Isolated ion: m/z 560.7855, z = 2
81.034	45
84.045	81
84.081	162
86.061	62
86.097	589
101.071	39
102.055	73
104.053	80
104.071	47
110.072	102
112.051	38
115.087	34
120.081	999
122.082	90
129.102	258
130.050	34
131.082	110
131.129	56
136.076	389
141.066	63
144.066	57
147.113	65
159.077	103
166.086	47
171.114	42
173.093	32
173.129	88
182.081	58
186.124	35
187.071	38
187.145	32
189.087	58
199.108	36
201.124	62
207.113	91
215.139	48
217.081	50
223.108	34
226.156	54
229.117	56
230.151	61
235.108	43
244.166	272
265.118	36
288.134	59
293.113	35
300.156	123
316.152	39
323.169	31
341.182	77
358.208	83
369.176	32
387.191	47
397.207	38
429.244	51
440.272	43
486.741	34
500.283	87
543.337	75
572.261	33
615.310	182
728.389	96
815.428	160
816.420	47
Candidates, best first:
* GTFSLDAANPK: near certain
Mods: none
Theoretical neutral mass: 1119.5560 Da
Error: +0.4 ppm
Bond coverage: 9 of 10
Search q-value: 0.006
Taxon: Homo sapiens
Measured neutral mass: 1119.556 Da
Ion assignments:
imm. K-NH3 84.081
imm. L/I 86.097
imm. F 120.081
y1-H2O 129.102
a2 131.082
b2-H2O 141.066
y1 147.113
b2 159.077
SL-CO internal 173.129
DA internal 187.071
SL internal 201.124
FS-CO internal 207.113
y2-H2O 226.156
LD internal 229.117
FS internal 235.108
y2 244.166
b3-H2O 288.134
LDA internal 300.156
SLD internal 316.152
y3-NH3 341.182
y3 358.208
y4 429.244
y5 500.283
y6 615.310
y7 728.389
y8 815.428

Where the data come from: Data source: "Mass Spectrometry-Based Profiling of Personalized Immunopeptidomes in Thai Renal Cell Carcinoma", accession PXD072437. Sampled organism(s): Homo sapiens. Tissue pulverised and lysed; HLA class I complexes immunopurified with W6/32 antibody on Protein G; peptides eluted in 10% acetic acid; offline RP-HPLC into 11 pooled fractions; nano LC-MS/MS on Q Exactive, label-free. Sample conditions: material: kidney tumour tissue; clinical group: renal cell carcinoma; extract: HLA class I immunopeptides (W6/32 immunoprecipitation); fraction: 1. Was there a digestion step? No, the peptides were measured without protease treatment. Instrument = Q Exactive HF.